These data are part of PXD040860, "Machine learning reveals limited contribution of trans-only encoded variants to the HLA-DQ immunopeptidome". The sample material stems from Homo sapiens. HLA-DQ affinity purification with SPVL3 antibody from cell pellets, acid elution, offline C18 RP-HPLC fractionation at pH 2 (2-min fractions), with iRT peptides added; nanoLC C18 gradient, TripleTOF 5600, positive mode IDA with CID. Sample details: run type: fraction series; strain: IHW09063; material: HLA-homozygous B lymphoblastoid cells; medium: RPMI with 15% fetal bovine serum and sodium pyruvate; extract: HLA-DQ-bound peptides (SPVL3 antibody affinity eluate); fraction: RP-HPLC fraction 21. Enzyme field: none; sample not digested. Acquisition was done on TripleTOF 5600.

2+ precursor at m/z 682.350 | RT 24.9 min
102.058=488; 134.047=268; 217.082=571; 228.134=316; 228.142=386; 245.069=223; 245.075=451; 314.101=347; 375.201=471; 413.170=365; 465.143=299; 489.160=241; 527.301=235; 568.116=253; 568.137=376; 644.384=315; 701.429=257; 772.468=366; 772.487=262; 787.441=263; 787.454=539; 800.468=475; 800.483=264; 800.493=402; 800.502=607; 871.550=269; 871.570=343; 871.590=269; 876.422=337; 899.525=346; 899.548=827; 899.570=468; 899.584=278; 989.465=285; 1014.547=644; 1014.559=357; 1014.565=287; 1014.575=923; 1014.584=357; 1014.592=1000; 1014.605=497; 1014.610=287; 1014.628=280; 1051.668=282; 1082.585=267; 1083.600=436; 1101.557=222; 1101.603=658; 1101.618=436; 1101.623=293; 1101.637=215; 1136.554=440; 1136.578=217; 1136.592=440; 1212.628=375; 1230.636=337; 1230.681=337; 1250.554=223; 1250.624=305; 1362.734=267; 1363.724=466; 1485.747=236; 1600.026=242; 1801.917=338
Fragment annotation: 134.05 = y1+ +D, 465.14 = y4+ +DSE, 876.42 = y8+, 989.47 = y9+ +I, 1136.55 = y10+ +F, 1250.62 = y11+ +N, 228.13 = b2+ +LN, 375.20 = b3+ +F, 644.38 = b5+ +IR, 701.43 = b6+ +G, 800.48 = b7+ +V, 899.55 = b8+ +V, 1014.58 = b9+ +D, 1101.60 = b10+ +S, 1230.64 = b11+ +E, 245.08 = y2-H2O+, 1083.60 = b10-H2O+, 1212.63 = b11-H2O+, 772.49 = a7+, 871.55 = a8+, 102.06 = imm(E)
Peptide: LNFIRGVVDSED (0.99)
Mods: none
Chemical formula: C59H94N16O21
Cleavages seen: 11 of 11
Observed mass: 1362.685 Da
Residues whose order the peaks leave open: none